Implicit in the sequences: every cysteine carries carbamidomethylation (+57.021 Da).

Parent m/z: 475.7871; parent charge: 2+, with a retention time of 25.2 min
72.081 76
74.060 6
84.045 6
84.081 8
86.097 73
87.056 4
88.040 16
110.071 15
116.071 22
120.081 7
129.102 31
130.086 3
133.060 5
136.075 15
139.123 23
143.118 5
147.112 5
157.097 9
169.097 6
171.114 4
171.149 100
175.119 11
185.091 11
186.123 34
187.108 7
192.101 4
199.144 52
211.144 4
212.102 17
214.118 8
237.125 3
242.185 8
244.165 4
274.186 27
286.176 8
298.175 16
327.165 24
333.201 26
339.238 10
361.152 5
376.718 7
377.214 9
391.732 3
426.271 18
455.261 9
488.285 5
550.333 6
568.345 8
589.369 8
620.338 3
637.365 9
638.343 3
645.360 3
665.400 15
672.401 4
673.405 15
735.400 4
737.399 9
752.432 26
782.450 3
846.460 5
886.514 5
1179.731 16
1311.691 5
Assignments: 116.071 (y1); 327.165 (y3); 455.261 (y4); 568.345 (y5); 665.400 (y6); 333.201 (y6^2+); 752.432 (y7); 376.718 (y7^2+); 199.144 (b2); 286.176 (b3); 212.102 (y2-18); 735.400 (y7-17); 171.149 (a2); 157.097 (int SP-28); 169.097 (int VS-18); 185.091 (int SP); 187.108 (int VS); 211.144 (int PL); 242.185 (int LK); 298.175 (int SPL); 339.238 (int PLK); 426.271 (int SPLK); 550.333 (int PLKPN); 72.081 (imm(V)); 84.081 (imm(K-17)); 86.097 (imm(L/I)); 87.056 (imm(N))
First choice: VVSPLKPNP
Est. probability: 99%
Mods: none
Theoretical neutral mass: 949.5597 Da
Matched intensity: 62%
Bond coverage: 6 of 8
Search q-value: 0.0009
Protein's organism: Sordaria macrospora
Cleavage: one end was not made by the enzyme
Order taken from the database: P7-N8

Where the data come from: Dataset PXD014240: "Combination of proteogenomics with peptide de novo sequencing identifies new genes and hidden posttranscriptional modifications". The sample derives from Sordaria macrospora. Experimental condition: strain: R19027 (wild type); genotype: wild type; genome: PRJNA391581; material: mycelium; time: 7 days; medium: BMM liquid medium; method: trypsin digestion, pH 8. Digestion of the proteins employed trypsin.